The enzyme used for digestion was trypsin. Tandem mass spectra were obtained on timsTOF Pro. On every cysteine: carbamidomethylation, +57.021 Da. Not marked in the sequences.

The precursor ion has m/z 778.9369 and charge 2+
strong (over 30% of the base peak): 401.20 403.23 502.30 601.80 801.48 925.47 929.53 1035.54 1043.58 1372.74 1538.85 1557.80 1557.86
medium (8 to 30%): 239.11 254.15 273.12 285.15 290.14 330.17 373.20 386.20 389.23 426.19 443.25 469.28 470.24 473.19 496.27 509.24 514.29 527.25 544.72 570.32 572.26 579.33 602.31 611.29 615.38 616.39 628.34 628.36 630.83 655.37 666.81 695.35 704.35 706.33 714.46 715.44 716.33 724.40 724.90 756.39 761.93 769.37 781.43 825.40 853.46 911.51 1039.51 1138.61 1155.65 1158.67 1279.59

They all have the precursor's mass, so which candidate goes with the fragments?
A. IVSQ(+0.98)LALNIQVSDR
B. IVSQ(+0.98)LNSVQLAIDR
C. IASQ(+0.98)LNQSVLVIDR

IASQ(+0.98)LNQSVLVIDR, option C.

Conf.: high, 98%
Matched peaks: {"b(3)-H2O": 254.15, "y(2)-NH3": 273.12, "y(2)": 290.14, "int SQ(+0.98)L": 330.17, "y(3)-NH3": 386.20, "b(4)": 401.20, "y(3)": 403.23, "b(5)-H2O": 496.27, "y(4)": 502.30, "b(5)": 514.29, "y(10)-NH3^2+": 570.32, "b(6)-NH3": 611.29, "y(5)": 615.38, "b(6)": 628.34, "y(6)": 714.46, "b(7)": 756.39, "y(7)": 801.48, "b(8)-H2O": 825.40, "y(8)-H2O": 911.51, "b(9)-NH3": 925.47, "y(8)": 929.53, "y(9)": 1043.58, "y(12)": 1372.74}